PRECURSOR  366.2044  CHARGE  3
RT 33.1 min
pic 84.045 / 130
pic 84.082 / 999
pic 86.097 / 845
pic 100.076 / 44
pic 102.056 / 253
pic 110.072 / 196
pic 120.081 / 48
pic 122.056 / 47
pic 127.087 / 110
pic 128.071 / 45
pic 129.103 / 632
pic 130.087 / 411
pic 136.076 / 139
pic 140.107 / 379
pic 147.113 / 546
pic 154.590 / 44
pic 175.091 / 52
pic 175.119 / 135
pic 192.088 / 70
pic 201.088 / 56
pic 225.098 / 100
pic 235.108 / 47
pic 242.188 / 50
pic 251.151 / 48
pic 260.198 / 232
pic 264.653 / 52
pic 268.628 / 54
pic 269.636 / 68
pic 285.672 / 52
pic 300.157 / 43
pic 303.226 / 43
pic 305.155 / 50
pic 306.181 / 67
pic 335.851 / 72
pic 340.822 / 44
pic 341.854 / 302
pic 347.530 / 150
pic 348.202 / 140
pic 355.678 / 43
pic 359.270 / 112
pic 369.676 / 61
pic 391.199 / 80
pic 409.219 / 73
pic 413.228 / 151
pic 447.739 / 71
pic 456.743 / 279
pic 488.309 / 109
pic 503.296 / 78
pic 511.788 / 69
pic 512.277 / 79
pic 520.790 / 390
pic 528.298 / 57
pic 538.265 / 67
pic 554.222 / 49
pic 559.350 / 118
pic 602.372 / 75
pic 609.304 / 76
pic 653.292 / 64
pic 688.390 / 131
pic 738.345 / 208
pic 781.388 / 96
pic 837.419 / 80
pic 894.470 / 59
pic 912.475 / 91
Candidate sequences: {"K[Propionyl]SHEAEVLK": "low, 55%", "[Propionyl]-KSHEAEVLK": "very low, 30%"}
Protein match: Stathmin (STMN1, P16949) | Protein's organism: Homo sapiens
Peak labels under the best match:
pic 84.045 / 130 "Imm-E-H2O"
pic 84.082 / 999 "Imm-K-NH3"
pic 86.097 / 845 "Imm-L/I"
pic 100.076 / 44 "unassigned"
pic 102.056 / 253 "Imm-E"
pic 110.072 / 196 "Imm-H"
pic 120.081 / 48 "unassigned"
pic 122.056 / 47 "unassigned"
pic 127.087 / 110 "unassigned"
pic 128.071 / 45 "b2-NH3^2"
pic 129.103 / 632 "y1-H2O"
pic 130.087 / 411 "y1-NH3"
pic 136.076 / 139 "unassigned"
pic 140.107 / 379 "unassigned"
pic 147.113 / 546 "y1"
pic 154.590 / 44 "unassigned"
pic 175.091 / 52 "unassigned"
pic 175.119 / 135 "unassigned"
pic 192.088 / 70 "unassigned"
pic 201.088 / 56 "EA internal"
pic 225.098 / 100 "SH internal"
pic 235.108 / 47 "unassigned"
pic 242.188 / 50 "y2-H2O"
pic 251.151 / 48 "unassigned"
pic 260.198 / 232 "y2"
pic 264.653 / 52 "unassigned"
pic 268.628 / 54 "unassigned"
pic 269.636 / 68 "b4^2"
pic 285.672 / 52 "unassigned"
pic 300.157 / 43 "AEV internal"
pic 303.226 / 43 "unassigned"
pic 305.155 / 50 "b5^2"
pic 306.181 / 67 "unassigned"
pic 335.851 / 72 "unassigned"
pic 340.822 / 44 "unassigned"
pic 341.854 / 302 "unassigned"
pic 347.530 / 150 "unassigned"
pic 348.202 / 140 "unassigned"
pic 355.678 / 43 "unassigned"
pic 359.270 / 112 "y3"
pic 369.676 / 61 "b6^2"
pic 391.199 / 80 "unassigned"
pic 409.219 / 73 "b3"
pic 413.228 / 151 "y7^2"
pic 447.739 / 71 "y8-H2O^2"
pic 456.743 / 279 "y8^2"
pic 488.309 / 109 "y4"
pic 503.296 / 78 "unassigned"
pic 511.788 / 69 "unassigned"
pic 512.277 / 79 "unassigned"
pic 520.790 / 390 "unassigned"
pic 528.298 / 57 "unassigned"
pic 538.265 / 67 "b4"
pic 554.222 / 49 "unassigned"
pic 559.350 / 118 "y5"
pic 602.372 / 75 "unassigned"
pic 609.304 / 76 "b5"
pic 653.292 / 64 "unassigned"
pic 688.390 / 131 "y6"
pic 738.345 / 208 "b6"
pic 781.388 / 96 "unassigned"
pic 837.419 / 80 "b7"
pic 894.470 / 59 "y8-H2O"
pic 912.475 / 91 "y8"

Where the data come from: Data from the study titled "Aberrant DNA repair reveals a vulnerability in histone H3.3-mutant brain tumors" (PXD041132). The analysed material came from Homo sapiens. Experimental condition: strain: U2OS; material: cells (histone gel bands from total extract). The sample was digested using trypsin. MS instrument: Q Exactive HF | fragmentation: HCD.